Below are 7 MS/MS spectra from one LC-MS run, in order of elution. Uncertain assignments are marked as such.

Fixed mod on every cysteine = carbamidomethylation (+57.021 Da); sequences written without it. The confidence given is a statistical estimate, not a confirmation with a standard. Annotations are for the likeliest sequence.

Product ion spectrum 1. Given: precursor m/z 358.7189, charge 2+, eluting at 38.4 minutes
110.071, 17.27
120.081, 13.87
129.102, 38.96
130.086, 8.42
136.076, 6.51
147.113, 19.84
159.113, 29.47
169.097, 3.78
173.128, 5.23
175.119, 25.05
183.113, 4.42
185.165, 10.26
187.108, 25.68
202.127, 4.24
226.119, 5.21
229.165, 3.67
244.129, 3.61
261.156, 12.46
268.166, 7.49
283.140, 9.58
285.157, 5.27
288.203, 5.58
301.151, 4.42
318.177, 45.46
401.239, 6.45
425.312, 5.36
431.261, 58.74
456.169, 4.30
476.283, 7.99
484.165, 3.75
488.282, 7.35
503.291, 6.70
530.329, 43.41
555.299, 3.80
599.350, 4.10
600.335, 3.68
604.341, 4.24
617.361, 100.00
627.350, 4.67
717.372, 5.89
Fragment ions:
147.113: y1 +K
261.156: y2 +N
318.177: y3 +G
431.261: y4 +I
530.329: y5 +V
617.361: y6 +S
187.108: b2 +VS
129.102: y1-18
130.086: y1-17
244.129: y2-17
301.151: y3-17
599.350: y6-18
600.335: y6-17
169.097: b2-18
268.166: b3-18
159.113: a2
285.157: internal IGN
Interpretation: VSVIGNK (confident, 98%)
Mass error: +0.6 ppm | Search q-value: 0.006 | Neutral mass: 715.423 Da

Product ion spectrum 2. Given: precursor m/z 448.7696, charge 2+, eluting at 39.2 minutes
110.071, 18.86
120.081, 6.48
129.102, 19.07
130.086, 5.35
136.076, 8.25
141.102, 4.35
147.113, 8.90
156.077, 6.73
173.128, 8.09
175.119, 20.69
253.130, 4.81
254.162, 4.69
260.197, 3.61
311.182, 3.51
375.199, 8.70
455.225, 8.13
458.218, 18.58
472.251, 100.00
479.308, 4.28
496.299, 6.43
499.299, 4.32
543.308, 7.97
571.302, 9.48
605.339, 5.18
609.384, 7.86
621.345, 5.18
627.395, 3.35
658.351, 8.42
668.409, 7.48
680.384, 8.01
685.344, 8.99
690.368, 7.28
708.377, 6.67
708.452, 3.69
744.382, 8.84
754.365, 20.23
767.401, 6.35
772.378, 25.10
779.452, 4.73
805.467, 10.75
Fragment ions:
175.119: y1 +R
496.299: y4 +IAH
609.384: y5 +I
708.452: y6 +V
110.071: imm H
Interpretation: TSVIIAHR (probable, 85%)
Mass error: +0.8 ppm | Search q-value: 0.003 | Neutral mass: 895.525 Da
Probable co-eluting peptide: RPGM(ox)INSVPAER, 3+, precursor 448.23. Ions: b2 254.162, b3 311.182, y3 375.199, b4 458.218, y4 472.251, b5 571.302, y6 658.351, b6 685.344, b7 772.378

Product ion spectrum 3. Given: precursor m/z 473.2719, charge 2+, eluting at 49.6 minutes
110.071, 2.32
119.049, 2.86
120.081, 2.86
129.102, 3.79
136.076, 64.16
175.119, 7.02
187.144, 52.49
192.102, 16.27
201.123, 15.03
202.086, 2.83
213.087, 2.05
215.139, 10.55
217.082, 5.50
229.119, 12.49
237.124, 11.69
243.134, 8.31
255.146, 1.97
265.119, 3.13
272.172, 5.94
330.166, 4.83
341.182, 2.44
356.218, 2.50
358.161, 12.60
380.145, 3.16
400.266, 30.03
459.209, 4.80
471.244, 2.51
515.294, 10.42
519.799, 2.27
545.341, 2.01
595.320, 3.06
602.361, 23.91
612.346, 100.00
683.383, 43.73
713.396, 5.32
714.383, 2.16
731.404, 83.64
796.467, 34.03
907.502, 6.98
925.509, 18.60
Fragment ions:
175.119: y1 +R
545.341: y5
602.361: y6 +G
731.404: y7 +E
215.139: b2 +TI
713.396: y7-18
714.383: y7-17
187.144: a2
Interpretation: TIEGSGLIR (probable, 85%)
Mass error: +0.2 ppm | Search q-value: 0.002 | Neutral mass: 944.529 Da

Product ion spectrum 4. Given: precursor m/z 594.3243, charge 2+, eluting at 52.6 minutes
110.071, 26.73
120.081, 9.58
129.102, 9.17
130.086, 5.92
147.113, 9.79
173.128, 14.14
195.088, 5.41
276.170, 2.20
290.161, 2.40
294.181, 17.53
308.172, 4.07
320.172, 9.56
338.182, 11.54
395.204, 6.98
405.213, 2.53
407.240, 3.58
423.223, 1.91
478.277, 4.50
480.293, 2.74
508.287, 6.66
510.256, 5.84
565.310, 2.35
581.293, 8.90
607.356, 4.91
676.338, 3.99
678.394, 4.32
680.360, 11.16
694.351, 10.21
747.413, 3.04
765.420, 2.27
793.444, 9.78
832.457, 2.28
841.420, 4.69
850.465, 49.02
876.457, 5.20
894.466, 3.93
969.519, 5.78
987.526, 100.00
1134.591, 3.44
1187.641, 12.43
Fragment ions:
338.182: y2 +YR
395.204: y3 +G
508.287: y4 +L
290.161: b4^2
680.360: b5 +T
793.444: b6 +L
850.465: b7 +G
320.172: y2-18
832.457: b7-18
1187.641: parent
110.071: imm H
Interpretation: ERHRTLGYR (possible, 45%)
Neutral mass: 1186.634 Da

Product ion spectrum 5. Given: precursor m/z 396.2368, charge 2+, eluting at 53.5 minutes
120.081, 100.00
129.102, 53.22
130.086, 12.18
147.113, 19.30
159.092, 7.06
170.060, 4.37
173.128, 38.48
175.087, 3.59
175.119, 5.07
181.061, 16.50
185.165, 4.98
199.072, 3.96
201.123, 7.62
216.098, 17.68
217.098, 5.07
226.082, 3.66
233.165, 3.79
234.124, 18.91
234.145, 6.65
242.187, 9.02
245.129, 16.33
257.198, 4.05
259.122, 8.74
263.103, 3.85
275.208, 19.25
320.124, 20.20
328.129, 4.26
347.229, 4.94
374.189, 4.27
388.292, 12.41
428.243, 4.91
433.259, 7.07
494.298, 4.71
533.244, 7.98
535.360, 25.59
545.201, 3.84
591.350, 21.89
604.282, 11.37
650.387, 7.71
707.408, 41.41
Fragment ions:
147.113: y1 +K
234.145: y2 +S
347.229: y3 +I
494.298: y4 +F
591.350: y5 +P
201.123: b2 +TV
129.102: y1-18
130.086: y1-17
173.128: a2
120.081: imm F
Interpretation: TVPFISK (likely, 80%)
Neutral mass: 790.459 Da

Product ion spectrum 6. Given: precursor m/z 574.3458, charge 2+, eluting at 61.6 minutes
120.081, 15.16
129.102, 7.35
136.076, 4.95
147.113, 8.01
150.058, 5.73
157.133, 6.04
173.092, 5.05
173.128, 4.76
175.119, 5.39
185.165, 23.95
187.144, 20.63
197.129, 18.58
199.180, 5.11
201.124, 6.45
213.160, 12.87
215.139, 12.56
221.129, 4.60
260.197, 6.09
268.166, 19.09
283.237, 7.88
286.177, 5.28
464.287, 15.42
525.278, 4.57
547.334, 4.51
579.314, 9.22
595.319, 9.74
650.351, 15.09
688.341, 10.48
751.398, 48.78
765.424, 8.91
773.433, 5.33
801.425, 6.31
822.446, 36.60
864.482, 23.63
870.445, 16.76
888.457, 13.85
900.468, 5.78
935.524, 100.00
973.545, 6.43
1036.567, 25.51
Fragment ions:
175.119: y1 +R
595.319: y5
765.424: y7 +GI
822.446: y8 +G
935.524: y9 +L
213.160: b2 +VI
185.165: a2
136.076: imm Y
Interpretation: VILGGIVTGYR (probable, 90%)
Mass error: +0.8 ppm | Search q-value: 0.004 | Neutral mass: 1146.677 Da

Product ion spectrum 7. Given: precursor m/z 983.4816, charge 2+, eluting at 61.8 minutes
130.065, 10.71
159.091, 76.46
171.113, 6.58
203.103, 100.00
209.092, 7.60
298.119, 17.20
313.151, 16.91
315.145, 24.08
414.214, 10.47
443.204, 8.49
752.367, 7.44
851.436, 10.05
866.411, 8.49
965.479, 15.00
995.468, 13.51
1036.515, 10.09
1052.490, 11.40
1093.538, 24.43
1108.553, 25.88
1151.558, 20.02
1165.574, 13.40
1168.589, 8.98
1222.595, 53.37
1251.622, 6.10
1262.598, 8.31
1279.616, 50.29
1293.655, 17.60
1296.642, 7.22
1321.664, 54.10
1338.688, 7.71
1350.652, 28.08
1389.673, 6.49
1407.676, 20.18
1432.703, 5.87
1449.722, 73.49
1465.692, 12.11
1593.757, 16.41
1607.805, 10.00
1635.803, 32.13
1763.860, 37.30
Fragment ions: no assignments
Interpretation: no reliable match
Neutral mass: 1964.949 Da

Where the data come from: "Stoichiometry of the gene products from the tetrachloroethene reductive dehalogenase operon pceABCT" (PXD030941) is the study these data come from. Sonication lysis, ultracentrifugation into soluble and membrane fractions, RapiGest, reduction/alkylation, Trypsin/LysC digestion, C18 stage tip; nanoLC C18 150 min gradient on Orbitrap Exploris 480, DDA top10 HCD. The proteins underwent trypsin digestion. Spectrometer: Orbitrap Exploris 480.